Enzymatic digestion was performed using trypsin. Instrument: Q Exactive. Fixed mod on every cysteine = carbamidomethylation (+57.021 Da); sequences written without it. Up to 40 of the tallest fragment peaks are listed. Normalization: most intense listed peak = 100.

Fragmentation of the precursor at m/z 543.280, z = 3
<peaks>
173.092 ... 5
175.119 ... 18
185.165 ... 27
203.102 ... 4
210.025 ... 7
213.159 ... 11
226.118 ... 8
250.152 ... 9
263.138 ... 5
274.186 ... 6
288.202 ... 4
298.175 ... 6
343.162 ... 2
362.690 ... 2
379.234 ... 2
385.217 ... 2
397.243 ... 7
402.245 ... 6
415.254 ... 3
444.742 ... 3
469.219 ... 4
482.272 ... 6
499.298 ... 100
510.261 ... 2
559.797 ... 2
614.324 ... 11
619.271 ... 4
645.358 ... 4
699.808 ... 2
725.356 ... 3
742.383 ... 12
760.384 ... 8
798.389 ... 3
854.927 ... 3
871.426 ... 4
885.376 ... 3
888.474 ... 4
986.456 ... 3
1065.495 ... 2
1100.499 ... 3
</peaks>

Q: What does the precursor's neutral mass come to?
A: In daltons, 1626.818, from (m/z − 1.00728) × 3.

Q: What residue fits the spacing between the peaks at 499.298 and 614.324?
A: Gap 115.026: aspartate (D), residue mass 115.027.

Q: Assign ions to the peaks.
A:
mz,ion
175.119,y1
185.165,a2
203.102,int. TT
213.159,b2
226.118,int. PQ
250.152,y4(2+)
274.186,y2
343.162,int. LND
362.690,y6-H2O(2+)
385.217,y3-NH3
397.243,b4-H2O
402.245,y3
415.254,b4
482.272,y4-NH3
499.298,y4
510.261,y13(3+)
614.324,y5
725.356,y6-NH3
742.383,y6
871.426,y7
986.456,y8
1100.499,y9

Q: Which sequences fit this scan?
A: VITTLNDEQDPQVR [0.99]